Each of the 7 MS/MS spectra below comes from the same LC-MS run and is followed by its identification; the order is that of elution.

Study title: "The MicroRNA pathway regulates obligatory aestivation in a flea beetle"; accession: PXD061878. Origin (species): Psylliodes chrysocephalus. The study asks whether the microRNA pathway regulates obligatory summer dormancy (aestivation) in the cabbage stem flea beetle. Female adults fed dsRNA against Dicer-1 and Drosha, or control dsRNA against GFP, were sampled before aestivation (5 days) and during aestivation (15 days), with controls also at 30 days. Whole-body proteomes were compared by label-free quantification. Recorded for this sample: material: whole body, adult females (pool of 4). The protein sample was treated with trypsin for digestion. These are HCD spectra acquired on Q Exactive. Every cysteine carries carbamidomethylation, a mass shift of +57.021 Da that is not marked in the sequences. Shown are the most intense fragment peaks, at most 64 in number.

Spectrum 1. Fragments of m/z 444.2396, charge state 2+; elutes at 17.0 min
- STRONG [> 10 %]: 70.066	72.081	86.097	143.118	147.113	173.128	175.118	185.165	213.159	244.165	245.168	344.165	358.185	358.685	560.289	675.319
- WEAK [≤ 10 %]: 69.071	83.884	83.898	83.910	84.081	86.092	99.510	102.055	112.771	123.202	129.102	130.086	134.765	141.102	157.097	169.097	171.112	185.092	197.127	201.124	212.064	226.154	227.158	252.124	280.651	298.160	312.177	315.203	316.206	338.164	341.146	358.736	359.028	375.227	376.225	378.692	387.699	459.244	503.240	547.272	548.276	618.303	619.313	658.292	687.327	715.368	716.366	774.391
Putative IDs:
#1 IVDTFHR (near certain, 99%)
Calculated mass: 886.4661 Da
From protein: Acetyl-CoA carboxylase (PSYICH_LOCUS350, A0A9P0CJ11)
Ion assignments: {"immonium L/I": 86.097, "a_2": 185.165, "y_5": 675.319, "b_2": 213.159, "y_1": 175.118, "y_4": 560.289, "immonium V": 72.081, "y_6^2+": 387.699, "y_6": 774.391, "y_5^2+": 338.164, "y_3": 459.244, "y_2": 312.177, "y_5-17": 658.292, "y_4^2+": 280.651, "y_6-18^2+": 378.692}

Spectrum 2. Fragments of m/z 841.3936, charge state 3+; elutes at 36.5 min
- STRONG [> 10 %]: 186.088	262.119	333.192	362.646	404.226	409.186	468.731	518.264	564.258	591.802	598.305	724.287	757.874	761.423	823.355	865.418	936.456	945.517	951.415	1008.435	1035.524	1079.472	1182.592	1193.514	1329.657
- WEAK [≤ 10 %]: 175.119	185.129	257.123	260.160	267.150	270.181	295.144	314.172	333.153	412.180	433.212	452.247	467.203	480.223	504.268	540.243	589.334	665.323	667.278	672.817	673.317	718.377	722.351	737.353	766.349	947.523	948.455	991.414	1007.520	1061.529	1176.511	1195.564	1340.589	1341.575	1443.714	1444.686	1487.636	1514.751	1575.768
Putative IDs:
#1 VAVENSHQAVFFNAGQVCCAGTR (near certain, 99%)
Calculated mass: 2521.1591 Da
From protein: Aldehyde dehydrogenase domain-containing protein (PSYICH_LOCUS13986, A0A9P0GKG8)
Ion assignments: {"y_6": 724.287, "y_9": 1008.435, "y_7": 823.355, "b_10": 1035.524, "b_9": 936.456, "b_11": 1182.592, "y_10": 1079.472, "y_11": 1193.514, "y_8": 951.415, "y_5": 564.258, "b_8": 865.418, "b_9^2+": 468.731, "b_14^2+": 757.874, "b_10^2+": 518.264, "y_3": 333.192, "int. FFN": 409.186, "int. FN": 262.119, "int. NA": 186.088, "b_11^2+": 591.802, "y_4": 404.226, "b_12": 1329.657, "y_6^2+": 362.646, "y_12": 1340.589, "y_1": 175.119, "y_9-17": 991.414, "int. FF-28": 267.150, "int. FFNA": 480.223, "b_13": 1443.714, "int. FF": 295.144, "y_7^2+": 412.180, "b_14": 1514.751, "b_3": 270.181, "y_13": 1487.636, "b_13^2+": 722.351, "y_8-18^2+": 467.203, "a_10": 1007.520, "y_10^2+": 540.243, "int. AGQ": 257.123, "b_7": 737.353, "int. FNA": 333.153, "b_8^2+": 433.212}

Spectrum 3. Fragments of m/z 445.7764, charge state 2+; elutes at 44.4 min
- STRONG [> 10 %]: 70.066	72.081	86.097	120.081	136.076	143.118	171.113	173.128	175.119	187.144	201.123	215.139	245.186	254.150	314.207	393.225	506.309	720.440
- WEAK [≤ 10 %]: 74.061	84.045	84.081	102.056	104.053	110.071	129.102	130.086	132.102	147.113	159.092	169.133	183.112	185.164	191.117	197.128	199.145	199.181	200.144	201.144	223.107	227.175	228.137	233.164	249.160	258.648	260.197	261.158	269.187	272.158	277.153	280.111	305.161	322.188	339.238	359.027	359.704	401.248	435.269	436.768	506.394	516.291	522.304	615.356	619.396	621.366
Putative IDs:
#1 AVTILAFR (near certain, 99%)
Calculated mass: 889.5385 Da
From protein: Aldehyde dehydrogenase domain-containing protein (PSYICH_LOCUS13469, A0A9P0GKT8)
Ion assignments: {"immonium L/I": 86.097, "int. VT": 201.123, "a_2": 143.118, "y_4": 506.309, "int. VT-28": 173.128, "immonium F": 120.081, "b_2": 171.113, "int. TI-28": 187.144, "immonium V": 72.081, "y_6": 720.440, "y_3": 393.225, "y_1": 175.119, "int. TI": 215.139, "b_3-18": 254.150, "int. VTI": 314.207, "int. IL-28": 199.181, "b_3": 272.158, "y_5": 619.396, "int. TI-18": 197.128, "int. IL": 227.175, "y_2": 322.188, "immonium T": 74.061, "prec-18^2+": 436.768, "y_2-17": 305.161, "int. VT-18": 183.112}

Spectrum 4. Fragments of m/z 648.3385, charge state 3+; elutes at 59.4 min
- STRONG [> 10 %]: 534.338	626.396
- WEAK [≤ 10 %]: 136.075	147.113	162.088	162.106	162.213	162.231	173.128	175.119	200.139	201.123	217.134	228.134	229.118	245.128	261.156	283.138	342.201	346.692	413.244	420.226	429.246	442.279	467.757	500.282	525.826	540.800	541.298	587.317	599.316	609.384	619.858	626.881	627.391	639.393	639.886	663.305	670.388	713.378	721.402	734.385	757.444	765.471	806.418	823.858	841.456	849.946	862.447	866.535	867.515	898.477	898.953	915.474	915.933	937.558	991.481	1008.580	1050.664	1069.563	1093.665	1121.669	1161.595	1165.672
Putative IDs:
#1 FPSLSLHGIEGAFSAPGQK (very likely, 90%)
Calculated mass: 1941.9949 Da
From protein: Peptidase M20 dimerisation domain-containing protein (PSYICH_LOCUS504, A0A9P0CKF8)
Ion assignments: {"y_4": 429.246, "y_17^2+": 849.946, "y_6": 587.317, "y_9": 862.447, "y_10": 991.481, "a_2": 217.134, "y_18^2+": 898.477, "y_7": 734.385, "y_18^3+": 599.316, "y_12": 1161.595, "b_2": 245.128, "b_9-18^2+": 467.757, "b_16^2+": 806.418, "y_5": 500.282, "y_1": 147.113, "b_8^2+": 420.226, "b_18^2+": 898.953}

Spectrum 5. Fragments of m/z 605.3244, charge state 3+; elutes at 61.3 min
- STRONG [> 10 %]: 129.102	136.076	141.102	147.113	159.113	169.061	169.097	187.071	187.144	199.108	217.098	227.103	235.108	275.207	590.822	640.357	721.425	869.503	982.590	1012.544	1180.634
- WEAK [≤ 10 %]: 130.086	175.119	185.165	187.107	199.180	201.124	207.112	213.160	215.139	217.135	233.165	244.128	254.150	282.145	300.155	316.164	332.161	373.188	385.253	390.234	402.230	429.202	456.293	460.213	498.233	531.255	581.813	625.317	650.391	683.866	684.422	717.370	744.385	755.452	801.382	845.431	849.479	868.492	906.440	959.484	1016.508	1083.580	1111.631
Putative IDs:
#1 TLIDEAIVNNDNELIK (very likely, 90%)
Calculated mass: 1812.9469 Da
From protein: serine--tRNA ligase (PSYICH_LOCUS1604, A0A9P0CKZ0)
Ion assignments: {"y_1-18": 129.102, "y_1": 147.113, "y_3^2+": 187.144, "b_10": 1083.580, "b_2": 215.139, "y_1-17": 130.086, "y_8": 959.484, "y_7": 845.431, "b_6-18": 625.317}
Another precursor seems to contribute: EGLFSVPAYQAFIDKK [z=3] - b_2 187.071, y_2 275.207, b_3 300.155, y_3 390.234, y_5 650.391, y_6 721.425, y_7 849.479, y_8 1012.544, y_10 1180.634

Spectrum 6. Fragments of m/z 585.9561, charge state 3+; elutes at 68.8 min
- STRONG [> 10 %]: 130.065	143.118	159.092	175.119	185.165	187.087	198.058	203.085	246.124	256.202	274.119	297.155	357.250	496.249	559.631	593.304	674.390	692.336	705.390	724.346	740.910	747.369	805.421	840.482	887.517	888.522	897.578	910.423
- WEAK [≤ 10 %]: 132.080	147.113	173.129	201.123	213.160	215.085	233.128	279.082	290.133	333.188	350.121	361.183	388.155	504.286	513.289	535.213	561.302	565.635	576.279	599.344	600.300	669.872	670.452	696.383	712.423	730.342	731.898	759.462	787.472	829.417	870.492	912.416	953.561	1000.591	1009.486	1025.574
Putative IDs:
#1 LVDGTNFVWMPYGTR (near certain, 99%)
Calculated mass: 1754.8450 Da
From protein: C-type lectin domain-containing protein (PSYICH_LOCUS3182, A0A9P0CPQ3)
Ion assignments: {"y_5": 593.304, "y_7": 910.423, "immonium W": 159.092, "y_6": 724.346, "y_5^2+": 297.155, "a_2": 185.165, "b_7": 747.369, "y_1": 175.119, "y_4": 496.249, "y_5-17": 576.279, "y_3": 333.188, "b_7-17": 730.342, "y_8": 1009.486, "b_6": 600.300, "b_8-17": 829.417, "b_2": 213.160}

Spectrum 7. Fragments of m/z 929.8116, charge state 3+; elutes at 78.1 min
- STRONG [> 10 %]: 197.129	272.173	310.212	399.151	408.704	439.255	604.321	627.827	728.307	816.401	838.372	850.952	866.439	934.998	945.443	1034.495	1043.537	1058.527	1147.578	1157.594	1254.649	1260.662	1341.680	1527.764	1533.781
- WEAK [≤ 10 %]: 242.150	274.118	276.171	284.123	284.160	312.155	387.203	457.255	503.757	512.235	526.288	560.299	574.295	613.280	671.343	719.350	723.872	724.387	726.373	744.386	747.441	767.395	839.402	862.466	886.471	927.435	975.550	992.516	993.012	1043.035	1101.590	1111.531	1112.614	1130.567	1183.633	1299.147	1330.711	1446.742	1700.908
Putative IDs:
#1 FKEFGNDPVLIWSPVIEPDFGQPR (near certain, 99%)
Calculated mass: 2786.4068 Da
From protein: Carboxylic ester hydrolase (PSYICH_LOCUS3171, A0A9P0CPX3)
Ion assignments: {"y_7": 816.401, "y_11": 1254.649, "y_9": 1058.527, "y_8": 945.443, "y_5": 604.321, "b_11": 1260.662, "y_12": 1341.680, "y_11^2+": 627.827, "int. PV": 197.129, "b_10": 1147.578, "int. PVIE": 439.255, "int. PVL": 310.212, "y_10": 1157.594, "b_9": 1034.495, "y_13": 1527.764, "b_13": 1533.781, "b_7": 838.372, "y_7^2+": 408.704, "y_2": 272.173, "b_13^2+": 767.395, "int. SPV": 284.160, "b_12": 1446.742, "b_2": 276.171, "b_10^2+": 574.295, "y_4": 457.255, "y_6": 719.350, "y_12^2+": 671.343, "int. WS": 274.118, "b_3-18": 387.203, "int. DPV": 312.155, "b_12^2+": 723.872, "y_8-18": 927.435}